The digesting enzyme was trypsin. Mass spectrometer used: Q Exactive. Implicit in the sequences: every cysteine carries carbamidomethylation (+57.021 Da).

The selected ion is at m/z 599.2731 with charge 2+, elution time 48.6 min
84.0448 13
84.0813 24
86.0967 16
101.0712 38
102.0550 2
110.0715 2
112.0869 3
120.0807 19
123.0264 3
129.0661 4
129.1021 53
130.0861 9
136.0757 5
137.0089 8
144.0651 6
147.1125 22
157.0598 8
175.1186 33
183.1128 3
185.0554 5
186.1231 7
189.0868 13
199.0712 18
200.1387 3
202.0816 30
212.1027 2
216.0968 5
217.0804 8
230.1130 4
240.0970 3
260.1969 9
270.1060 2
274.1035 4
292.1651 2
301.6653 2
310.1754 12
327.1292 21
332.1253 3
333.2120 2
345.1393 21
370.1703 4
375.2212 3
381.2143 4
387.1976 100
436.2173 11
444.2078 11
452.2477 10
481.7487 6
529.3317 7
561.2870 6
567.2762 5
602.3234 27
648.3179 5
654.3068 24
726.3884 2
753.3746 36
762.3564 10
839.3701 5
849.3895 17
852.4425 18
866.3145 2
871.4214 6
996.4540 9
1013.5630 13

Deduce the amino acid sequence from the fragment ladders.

Precursor m/z 599.2731 at 2+ works out to 1196.532 Da neutral mass.

y ladder from the C-terminus, baseline water + proton = 19.018:
y1 147.1125: +128.0947 = K
y2 260.1969: +113.0844 = L/I
y3 375.2212: +115.0243 = D
y ion 561.2870: +186.0658 = perhaps W, or A + D, or E + G (order unknown)
y ion 648.3179: +87.0309 = S
y ion 762.3564: +114.0385 = N
y ion 849.3895: +87.0331 = S
y ion 996.4540: +147.0645 = F
End of the y ladder to MH+: 201.08 = perhaps N + S (order unknown)

That gives [201.08 Da]FSNS[186.0658 Da]DLK; these steps do not settle the rest. Leu and Ile weigh the same, so both are written L.

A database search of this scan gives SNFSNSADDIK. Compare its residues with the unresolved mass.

201.08 = SN (calculated 201.075)
186.0658 = AD (calculated 186.064)
Its calculated mass is 1196.531 Da, and the precursor gives 1196.532.

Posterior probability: 99%
Marked peaks: Imm-K-NH3 = 84.0813; Imm-L/I = 86.0967; Imm-F = 120.0807; y1-H2O = 129.1021; y1-NH3 = 130.0861; y1 = 147.1125; b2-NH3 = 185.0554; b2 = 202.0816; y2 = 260.1969; internal SAD = 274.1035; b3-NH3 = 332.1253; y3 = 375.2212; y5 = 561.2870; y6 = 648.3179; y7 = 762.3564; y8 = 849.3895; y9 = 996.4540